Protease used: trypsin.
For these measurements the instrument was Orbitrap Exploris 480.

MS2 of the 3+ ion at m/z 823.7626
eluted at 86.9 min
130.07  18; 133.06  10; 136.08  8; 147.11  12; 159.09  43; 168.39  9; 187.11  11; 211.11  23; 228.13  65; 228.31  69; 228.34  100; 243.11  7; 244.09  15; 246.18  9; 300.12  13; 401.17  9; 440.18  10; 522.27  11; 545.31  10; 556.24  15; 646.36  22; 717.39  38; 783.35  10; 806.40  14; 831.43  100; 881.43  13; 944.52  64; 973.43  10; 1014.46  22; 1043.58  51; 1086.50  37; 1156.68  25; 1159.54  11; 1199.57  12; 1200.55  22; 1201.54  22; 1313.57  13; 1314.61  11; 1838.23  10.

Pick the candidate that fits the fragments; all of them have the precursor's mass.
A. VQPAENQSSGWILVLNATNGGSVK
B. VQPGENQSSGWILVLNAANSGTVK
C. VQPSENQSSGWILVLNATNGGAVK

C, i.e. VQPSENQSSGWILVLNATNGGAVK.

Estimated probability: 99%
Fragment annotation: 831.43 = y9, 228.13 = b2, 944.52 = y10, 1043.58 = y11, 159.09 = Imm-W, 717.39 = y8, 1156.68 = y12, 211.11 = b2-NH3, 1014.46 = b10, 646.36 = y7, 556.24 = internal PSENQ, 244.09 = internal EN, 147.11 = y1, 783.35 = b7, 545.31 = y6, 246.18 = y2, 243.11 = internal NQ